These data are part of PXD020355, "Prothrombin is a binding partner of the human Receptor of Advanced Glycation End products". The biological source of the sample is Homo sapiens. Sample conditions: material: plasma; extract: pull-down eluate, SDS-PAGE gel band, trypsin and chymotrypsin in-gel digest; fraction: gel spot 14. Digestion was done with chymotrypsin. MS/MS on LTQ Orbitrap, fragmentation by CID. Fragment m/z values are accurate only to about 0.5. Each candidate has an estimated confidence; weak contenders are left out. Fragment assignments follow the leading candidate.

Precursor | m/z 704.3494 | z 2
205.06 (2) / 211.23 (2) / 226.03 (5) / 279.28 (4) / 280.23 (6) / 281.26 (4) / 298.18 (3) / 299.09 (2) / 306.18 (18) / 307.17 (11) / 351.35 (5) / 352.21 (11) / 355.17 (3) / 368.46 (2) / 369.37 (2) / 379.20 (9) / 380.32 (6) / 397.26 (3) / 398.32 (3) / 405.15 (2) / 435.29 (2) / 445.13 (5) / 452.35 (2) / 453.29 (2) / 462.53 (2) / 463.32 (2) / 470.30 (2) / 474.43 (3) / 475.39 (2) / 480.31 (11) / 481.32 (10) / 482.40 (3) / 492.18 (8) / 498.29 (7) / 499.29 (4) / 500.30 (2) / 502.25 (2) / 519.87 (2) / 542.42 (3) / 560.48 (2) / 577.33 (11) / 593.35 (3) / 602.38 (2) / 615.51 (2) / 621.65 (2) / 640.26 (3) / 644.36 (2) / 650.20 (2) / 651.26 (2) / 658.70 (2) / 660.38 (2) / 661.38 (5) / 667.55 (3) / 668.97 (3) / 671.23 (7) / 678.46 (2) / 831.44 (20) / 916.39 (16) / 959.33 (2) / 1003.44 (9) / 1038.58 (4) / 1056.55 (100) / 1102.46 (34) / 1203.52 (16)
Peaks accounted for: 306.18 y2; 352.21 b3; 405.15 y3; 492.18 y4; 577.33 b5; 831.44 y7; 916.39 b8; 1003.44 b9; 1038.58 y9-18; 1056.55 y9; 1102.46 b10; 1203.52 y10 or b11
Proposed peptide: GFFPQEPLSVTW (99%)
Modifications: none
Elemental formula: C69H94N14O18
Monoisotopic mass: 1406.6871 Da
Precursor mass error: -2.0 ppm
Explained intensity: 57%
Cleavages seen: 5 of 11
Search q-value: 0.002
Observed mass: 1406.684 Da
Peptide ends: one end was not made by the enzyme
Residues the ladder does not order: G1-F3, P4-Q5, E6-L8, T11-W12